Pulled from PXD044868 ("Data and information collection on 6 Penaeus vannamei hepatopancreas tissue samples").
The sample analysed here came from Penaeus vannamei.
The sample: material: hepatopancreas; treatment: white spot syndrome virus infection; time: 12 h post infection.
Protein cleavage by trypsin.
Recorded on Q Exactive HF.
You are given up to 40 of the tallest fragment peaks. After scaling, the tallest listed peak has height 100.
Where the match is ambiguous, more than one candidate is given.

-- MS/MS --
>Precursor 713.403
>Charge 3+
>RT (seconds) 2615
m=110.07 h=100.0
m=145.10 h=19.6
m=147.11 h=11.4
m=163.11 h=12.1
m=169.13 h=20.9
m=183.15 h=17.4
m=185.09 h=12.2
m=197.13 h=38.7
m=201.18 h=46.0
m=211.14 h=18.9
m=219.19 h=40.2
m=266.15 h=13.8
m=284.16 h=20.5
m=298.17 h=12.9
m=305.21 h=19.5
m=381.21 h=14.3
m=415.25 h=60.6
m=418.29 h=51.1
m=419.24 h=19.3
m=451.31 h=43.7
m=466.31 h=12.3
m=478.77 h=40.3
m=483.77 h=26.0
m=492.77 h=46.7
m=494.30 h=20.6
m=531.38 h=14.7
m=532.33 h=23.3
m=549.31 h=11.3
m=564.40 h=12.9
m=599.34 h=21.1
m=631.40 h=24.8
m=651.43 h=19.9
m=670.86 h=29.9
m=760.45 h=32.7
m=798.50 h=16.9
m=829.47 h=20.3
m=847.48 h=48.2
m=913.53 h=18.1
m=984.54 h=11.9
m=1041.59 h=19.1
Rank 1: [+304.2054]-NLVESHIQDFSLK[+304.2054]
P(correct): 98%
PTMs: an iTRAQ 8-plex tag on the N-terminus and an iTRAQ 8-plex tag on K13 | Calculated mass: 2137.1993 Da | Share of listed intensity explained: 48% | Bond coverage: 11 of 12 | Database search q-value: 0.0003 | Protein match: Dolichyl-diphosphooligosaccharide--protein glycosyltransferase subunit 1 (C7M84_024980, A0A3R7MHH3) | Taxon: Penaeus vannamei | Residues the ladder does not order: N1-L2
Fragment annotation: Imm-H = 110.07; y1 = 451.31; b6-18^2 = 483.77; b6^2 = 492.77; b2 = 532.33; b7^2 = 549.31; y2 = 564.40; b3 = 631.40; y3 = 651.43; b9^2 = 670.86; b4 = 760.45; y4 = 798.50; b5-18 = 829.47; b5 = 847.48; y5 = 913.53; b6 = 984.54; y6 = 1041.59